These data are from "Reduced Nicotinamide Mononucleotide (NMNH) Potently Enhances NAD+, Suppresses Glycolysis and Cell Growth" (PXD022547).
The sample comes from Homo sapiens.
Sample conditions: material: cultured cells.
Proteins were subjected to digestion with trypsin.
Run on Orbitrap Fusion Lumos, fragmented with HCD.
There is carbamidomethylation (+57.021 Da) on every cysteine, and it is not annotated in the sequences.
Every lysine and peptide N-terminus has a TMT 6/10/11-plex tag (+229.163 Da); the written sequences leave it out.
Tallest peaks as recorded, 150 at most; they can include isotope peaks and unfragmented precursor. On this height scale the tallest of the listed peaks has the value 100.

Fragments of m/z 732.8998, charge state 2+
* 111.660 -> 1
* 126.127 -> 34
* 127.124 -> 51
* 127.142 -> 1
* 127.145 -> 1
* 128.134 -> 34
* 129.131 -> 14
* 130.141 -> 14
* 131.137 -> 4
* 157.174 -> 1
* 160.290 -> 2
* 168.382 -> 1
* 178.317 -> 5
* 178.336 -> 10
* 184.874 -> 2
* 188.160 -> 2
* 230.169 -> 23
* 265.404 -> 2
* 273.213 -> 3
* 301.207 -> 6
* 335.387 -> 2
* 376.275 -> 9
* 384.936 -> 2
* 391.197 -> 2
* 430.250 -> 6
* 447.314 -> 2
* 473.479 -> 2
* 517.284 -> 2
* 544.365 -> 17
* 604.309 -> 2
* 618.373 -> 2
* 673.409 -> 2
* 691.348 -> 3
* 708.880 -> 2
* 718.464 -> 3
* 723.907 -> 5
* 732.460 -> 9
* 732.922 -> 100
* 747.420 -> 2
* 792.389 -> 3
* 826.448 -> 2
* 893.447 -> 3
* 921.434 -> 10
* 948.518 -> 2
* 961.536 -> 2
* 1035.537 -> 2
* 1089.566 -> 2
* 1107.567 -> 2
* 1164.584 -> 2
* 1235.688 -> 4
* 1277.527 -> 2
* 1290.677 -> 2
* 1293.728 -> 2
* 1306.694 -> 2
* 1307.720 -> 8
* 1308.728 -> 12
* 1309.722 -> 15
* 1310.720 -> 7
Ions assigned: y1 +K = 376.275; y2 +A = 447.314; y3 +P = 544.365; y4 +E = 673.409; y7 +SST = 948.518; y8 +S = 1035.537; y9 +E = 1164.584; b1 +A = 301.207; b2 +E = 430.250; b3 +S = 517.284; b4 +S = 604.309; b5 +S = 691.348; b6 +T = 792.389; b7 +E = 921.434; a1 = 273.213; p-H2O(2+) = 723.907; cleaved tag = 230.169; tag reporter = 126.127; tag reporter = 127.124; tag reporter = 128.134; tag reporter = 129.131; tag reporter = 130.141; tag reporter = 131.137
Possible identities: {"AESSSTEPAK": "confident"}
Error: -1.6 ppm | Bond coverage: 9 of 9 | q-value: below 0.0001 | Stretches of unproven order: none